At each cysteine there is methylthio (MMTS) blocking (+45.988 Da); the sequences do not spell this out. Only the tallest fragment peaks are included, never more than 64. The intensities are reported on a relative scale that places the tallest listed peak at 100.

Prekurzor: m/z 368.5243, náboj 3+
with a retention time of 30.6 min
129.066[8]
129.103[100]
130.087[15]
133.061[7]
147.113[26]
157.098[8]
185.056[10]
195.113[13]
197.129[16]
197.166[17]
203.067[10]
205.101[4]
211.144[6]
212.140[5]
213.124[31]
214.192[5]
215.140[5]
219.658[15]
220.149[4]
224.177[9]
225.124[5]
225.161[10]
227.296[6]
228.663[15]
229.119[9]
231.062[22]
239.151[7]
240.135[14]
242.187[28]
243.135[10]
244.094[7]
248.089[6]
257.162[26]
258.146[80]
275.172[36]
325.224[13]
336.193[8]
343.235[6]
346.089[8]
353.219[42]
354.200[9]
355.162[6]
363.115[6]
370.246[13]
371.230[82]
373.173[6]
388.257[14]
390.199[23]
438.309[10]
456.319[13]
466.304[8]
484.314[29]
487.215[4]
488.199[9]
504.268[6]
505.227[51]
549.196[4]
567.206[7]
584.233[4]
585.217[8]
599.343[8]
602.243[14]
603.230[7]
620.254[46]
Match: KLEIDDDQK
How sure: 99%
Chemical formula: C46H78N12O19
Bond coverage: 7 of 8
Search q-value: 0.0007
Fragment assignments: y1 at 147.113; y2 at 275.172; y3 at 390.199; y4 at 505.227; y5 at 620.254; b2 at 242.187; b3 at 371.230; b4 at 484.314; b5 at 599.343; y1-H2O at 129.103; y1-NH3 at 130.087; y2-H2O at 257.162; y2-NH3 at 258.146; y3-NH3 at 373.173; y4-H2O at 487.215; y4-NH3 at 488.199; y5-H2O at 602.243; y5-NH3 at 603.230; b2-H2O at 224.177; b2-NH3 at 225.161; b3-H2O at 353.219; b3-NH3 at 354.200; b4-H2O at 466.304; a2 at 214.192; a3 at 343.235; a4 at 456.319; int DD-CO at 203.067; int LE-CO at 215.140; int LE-H2O at 225.124; int ID at 229.119; int DD at 231.062; int LE at 243.135; int DQ at 244.094; int DDD at 346.089

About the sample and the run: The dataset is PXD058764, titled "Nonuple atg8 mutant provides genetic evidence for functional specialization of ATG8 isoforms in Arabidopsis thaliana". Organism of origin: Arabidopsis thaliana. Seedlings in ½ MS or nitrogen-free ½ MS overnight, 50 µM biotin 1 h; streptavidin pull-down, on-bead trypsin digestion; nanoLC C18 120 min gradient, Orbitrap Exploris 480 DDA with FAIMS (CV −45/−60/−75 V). Recorded for this sample: strain: Col-0; material: seedlings, 7-day-old; extract: streptavidin pull-down of biotinylated proteins, on-bead trypsin digest. Proteins were subjected to digestion with trypsin. Instrument and fragmentation method: Orbitrap Exploris 480, HCD.